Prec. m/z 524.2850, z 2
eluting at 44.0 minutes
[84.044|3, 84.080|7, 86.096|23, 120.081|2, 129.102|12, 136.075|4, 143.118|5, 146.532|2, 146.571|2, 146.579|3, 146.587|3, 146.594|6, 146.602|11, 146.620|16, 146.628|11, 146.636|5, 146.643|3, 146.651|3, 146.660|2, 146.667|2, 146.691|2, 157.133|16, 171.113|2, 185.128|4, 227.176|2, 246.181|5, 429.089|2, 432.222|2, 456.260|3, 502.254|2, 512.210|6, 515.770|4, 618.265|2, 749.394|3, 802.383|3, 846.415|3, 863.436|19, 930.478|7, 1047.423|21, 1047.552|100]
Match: ALNNQNFKV
How sure: almost certain
Elemental formula: C46H74N14O14 | Theoretical neutral mass: 1046.5509 Da | Explained intensity: 60% | Bond coverage: 4 of 8 | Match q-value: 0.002 | Source protein: DNA annealing helicase and endonuclease ZRANB3 (ZRANB3, Q5FWF4) | Measured neutral mass: 1046.555 Da | Stretches of unproven order: A1-L2, N4-F7
Peak assignments: imm. Q-NH3 84.044, imm. K-NH3 84.080, imm. L/I 86.096, imm. F 120.081, a2 157.133, b2 185.128, y2 246.181, y7²⁺ 432.222, prec-NH3²⁺ 515.770, y6 749.394, b7 802.383, y7-NH3 846.415, y7 863.436, b8 930.478, prec 1047.552

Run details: The sample was taken from Homo sapiens. The sample: run type: fraction series; strain: SK-N-MC expressing HLA-A*02:01; material: cells; health: Ewing sarcoma; treatment: untreated; extract: HLA class I peptides (bb7.2 immunoprecipitation); fraction: 6. The experiment did not involve protease digestion of the sample. Instrument for these spectra: Orbitrap Fusion.